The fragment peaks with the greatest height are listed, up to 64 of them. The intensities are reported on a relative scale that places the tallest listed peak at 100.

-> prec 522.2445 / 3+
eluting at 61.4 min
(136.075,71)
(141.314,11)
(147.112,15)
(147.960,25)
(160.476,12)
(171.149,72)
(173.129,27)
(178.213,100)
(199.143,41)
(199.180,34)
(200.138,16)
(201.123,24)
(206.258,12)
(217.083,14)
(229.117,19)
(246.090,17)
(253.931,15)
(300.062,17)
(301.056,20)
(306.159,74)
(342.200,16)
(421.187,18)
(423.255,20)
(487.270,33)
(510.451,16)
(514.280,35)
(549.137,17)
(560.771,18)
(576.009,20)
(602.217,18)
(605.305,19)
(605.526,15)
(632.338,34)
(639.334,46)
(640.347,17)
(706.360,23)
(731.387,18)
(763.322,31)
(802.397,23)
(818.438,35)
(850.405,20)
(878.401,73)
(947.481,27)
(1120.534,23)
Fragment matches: immonium Y (136.075), y5+ (639.334), b5+ (763.322), y6+ (802.397), y3+ (423.255), y1+ (147.112)
Shortlist:
1. K[GG]FEDEYSEYLK (prob. 90%)
Molecular formula: C71H101N15O25
Calculated mass: 1563.7093 Da
Intensity explained: 17%
Bond coverage: 4 of 10
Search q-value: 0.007
Protein match: Peptidyl-prolyl cis-trans isomerase-like 3 (PPIL3, Q9H2H8)
Observed mass: 1563.712 Da
Residues whose order the peaks leave open: K1-E5, S7-E8, Y9-L10

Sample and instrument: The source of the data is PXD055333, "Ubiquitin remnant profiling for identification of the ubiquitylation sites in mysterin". The material is from Homo sapiens. Sample details: strain: HEK293T; material: cells; genotype: mysterin ATPase mutant (K2426A/K2775A) overexpression; extract: K-ε-GG ubiquitin remnant peptide enrichment. The proteins had been digested by trypsin. Note that the data were acquired on Orbitrap Fusion Lumos with HCD fragmentation.